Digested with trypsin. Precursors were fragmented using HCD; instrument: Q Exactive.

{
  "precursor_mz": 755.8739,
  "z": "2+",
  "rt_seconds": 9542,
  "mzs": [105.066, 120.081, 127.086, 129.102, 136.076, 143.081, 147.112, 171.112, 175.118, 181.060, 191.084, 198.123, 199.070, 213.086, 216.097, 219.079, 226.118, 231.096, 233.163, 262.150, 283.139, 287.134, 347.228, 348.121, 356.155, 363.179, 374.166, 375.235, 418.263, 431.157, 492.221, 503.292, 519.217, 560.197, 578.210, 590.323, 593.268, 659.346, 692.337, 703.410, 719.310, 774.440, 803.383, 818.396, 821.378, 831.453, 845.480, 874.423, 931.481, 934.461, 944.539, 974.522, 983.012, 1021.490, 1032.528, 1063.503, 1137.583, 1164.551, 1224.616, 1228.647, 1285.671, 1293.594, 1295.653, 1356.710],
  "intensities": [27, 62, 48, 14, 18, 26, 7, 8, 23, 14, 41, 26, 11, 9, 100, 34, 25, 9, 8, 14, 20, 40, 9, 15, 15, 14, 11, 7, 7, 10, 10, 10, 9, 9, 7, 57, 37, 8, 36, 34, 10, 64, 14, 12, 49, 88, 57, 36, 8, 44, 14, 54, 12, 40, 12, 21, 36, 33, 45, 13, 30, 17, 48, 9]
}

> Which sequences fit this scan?
SQASYEAAISQLSR - 0.99

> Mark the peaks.
216.097 = b2 | 774.440 = y7 | 590.323 = y5 | 845.480 = y8 | 974.522 = y9 | 1295.653 = y12 | 1224.616 = y11 | 287.134 = b3 | 1137.583 = y10 | 703.410 = y6 | 143.081 = internal AA | 175.118 = y1 | 136.076 = Imm-Y | 356.155 = b4-18 | 262.150 = y2 | 199.070 = b2-17 | 374.166 = b4 | 503.292 = y4 | 519.217 = b5-18 | 375.235 = y3
Likely also present: SMETELEVTEGMR (2+, m/z 756.33): 219.079 = b2 | 348.121 = b3 | 363.179 = y3 | 492.221 = y4 | 578.210 = b5 | 593.268 = y5 | 692.337 = y6 | 821.378 = y7 | 934.461 = y8 | 1063.503 = y9 | 1164.551 = y10 | 1293.594 = y11